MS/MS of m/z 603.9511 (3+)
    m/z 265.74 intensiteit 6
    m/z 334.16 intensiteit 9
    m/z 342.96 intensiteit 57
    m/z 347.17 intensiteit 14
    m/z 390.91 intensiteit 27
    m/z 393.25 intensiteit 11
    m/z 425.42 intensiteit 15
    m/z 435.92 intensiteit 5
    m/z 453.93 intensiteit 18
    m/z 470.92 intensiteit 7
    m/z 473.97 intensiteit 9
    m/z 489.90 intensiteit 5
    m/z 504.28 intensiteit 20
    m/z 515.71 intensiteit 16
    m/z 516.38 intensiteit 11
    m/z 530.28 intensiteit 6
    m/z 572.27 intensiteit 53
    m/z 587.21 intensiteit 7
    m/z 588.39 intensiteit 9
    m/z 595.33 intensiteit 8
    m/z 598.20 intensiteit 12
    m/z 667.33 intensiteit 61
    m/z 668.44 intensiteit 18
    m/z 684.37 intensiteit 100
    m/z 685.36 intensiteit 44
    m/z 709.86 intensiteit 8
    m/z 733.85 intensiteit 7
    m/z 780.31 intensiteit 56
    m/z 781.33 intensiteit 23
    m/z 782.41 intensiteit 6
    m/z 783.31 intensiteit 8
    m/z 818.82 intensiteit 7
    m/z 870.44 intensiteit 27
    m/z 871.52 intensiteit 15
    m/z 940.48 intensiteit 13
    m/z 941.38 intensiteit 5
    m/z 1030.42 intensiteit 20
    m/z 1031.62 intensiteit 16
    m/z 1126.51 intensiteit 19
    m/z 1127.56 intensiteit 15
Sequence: (+229.16)-GGC(+57.02)YLC(+57.02)GEPGHFAR - 0.99
Explained intensity: 85%; Cleavages seen: 11 of 13; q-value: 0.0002; Protein match: Serine/arginine-rich splicing factor RS2Z32 (PAPYR_9212, A0ABQ8U912); Protein positions: 111-124; Residues whose order the peaks leave open: G1-G2, G7-E8
Fragment ions:
- y(4)^2, 265.74
- y(6)^2, 342.96
- b(5)^2, 390.91
- y(3), 393.25
- y(8)^2, 435.92
- b(6)^2, 470.92
- y(12)^3, 489.90
- b(3), 504.28
- y(9)^2, 515.71
- y(4), 530.28
- y(10)^2, 572.27
- y(5), 587.21
- prec-H2O^3, 598.20
- b(4), 667.33
- b(4) M+1, 668.44
- y(6), 684.37
- y(6) M+1, 685.36
- y(12)^2, 733.85
- b(5), 780.31
- b(5) M+1, 781.33
- b(12)^2, 783.31
- b(13)^2, 818.82
- y(8), 870.44
- y(8) M+1, 871.52
- b(6), 940.48
- b(6) M+1, 941.38
- y(9), 1030.42
- b(8), 1126.51
- b(8) M+1, 1127.56

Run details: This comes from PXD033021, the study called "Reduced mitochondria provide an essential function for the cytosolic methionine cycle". The sample material stems from Paratrimastix pyriformis. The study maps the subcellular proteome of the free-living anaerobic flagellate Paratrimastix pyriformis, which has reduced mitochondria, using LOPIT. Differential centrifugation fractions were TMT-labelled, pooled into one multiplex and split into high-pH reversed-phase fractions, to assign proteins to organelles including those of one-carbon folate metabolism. Sample details: material: cells; tmt channels: differential centrifugation subcellular fractions (LOPIT). Protease for the digest: trypsin. Mass spectrometer: Orbitrap Fusion. Fragmentation method: CID. Fragment m/z values are accurate only to about 0.5.